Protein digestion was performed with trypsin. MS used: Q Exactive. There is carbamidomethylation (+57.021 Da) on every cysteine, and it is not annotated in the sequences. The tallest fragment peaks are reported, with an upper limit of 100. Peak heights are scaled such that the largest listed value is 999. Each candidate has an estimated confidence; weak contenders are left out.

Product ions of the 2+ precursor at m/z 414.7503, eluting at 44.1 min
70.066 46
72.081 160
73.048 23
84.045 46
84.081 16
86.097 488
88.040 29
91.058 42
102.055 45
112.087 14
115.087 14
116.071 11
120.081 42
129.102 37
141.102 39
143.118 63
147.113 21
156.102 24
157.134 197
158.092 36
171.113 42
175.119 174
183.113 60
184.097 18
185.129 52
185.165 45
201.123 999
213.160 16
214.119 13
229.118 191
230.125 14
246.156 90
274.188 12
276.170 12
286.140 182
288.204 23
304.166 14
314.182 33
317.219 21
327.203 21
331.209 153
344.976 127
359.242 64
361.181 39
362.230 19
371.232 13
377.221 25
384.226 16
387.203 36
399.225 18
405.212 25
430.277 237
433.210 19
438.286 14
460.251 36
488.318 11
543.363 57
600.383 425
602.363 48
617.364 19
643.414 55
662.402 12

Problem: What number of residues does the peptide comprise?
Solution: 8 residues in total.

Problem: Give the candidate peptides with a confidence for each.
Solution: DLGLVGVR (prob. 0.99)

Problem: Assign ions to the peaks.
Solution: 72.081 imm. V; 86.097 imm. L/I; 88.040 a_1; 112.087 imm. R-17; 143.118 LG-28 internal; 158.092 y_1-17; 171.113 LG internal; 175.119 y_1; 185.165 LV-28 internal; 201.123 a_2; 213.160 LV internal; 229.118 b_2; 274.188 y_2; 286.140 b_3; 314.182 y_3-17; 327.203 GLVG internal; 331.209 y_3; 371.232 a_4; 399.225 b_4; 430.277 y_4; 543.363 y_5; 600.383 y_6

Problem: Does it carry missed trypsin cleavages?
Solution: It has none.

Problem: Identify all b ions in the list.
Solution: b2, b3 and b4.

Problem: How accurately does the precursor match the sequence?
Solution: Calculated m/z: 414.7505; error: -0.5 ppm.

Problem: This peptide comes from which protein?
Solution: Protein kinase domain-containing protein (FRAAL0245, Q0RU22), residues 375 to 382.